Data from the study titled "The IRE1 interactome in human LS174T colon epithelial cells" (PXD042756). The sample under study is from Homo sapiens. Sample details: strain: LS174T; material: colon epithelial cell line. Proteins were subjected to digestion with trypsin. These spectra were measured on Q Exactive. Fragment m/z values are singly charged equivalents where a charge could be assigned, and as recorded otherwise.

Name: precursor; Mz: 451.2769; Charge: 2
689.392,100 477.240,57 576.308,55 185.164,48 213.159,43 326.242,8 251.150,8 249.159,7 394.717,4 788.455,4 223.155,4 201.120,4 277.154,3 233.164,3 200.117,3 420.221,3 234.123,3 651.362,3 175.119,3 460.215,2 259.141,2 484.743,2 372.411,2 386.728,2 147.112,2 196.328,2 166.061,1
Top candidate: IVLVGGSTR
Est. probability: 50%
Could also be: LVLVGGSTR 50%
The I/L forms fit the peaks equally well.
Interpreted peaks (best match): 175.119 = y1 | 420.221 = y4 | 477.240 = y5 | 576.308 = y6 | 689.392 = y7 | 788.455 = y8 | 213.159 = b2 | 326.242 = b3 | 259.141 = y2-NH3 | 460.215 = y5-NH3 | 185.164 = a2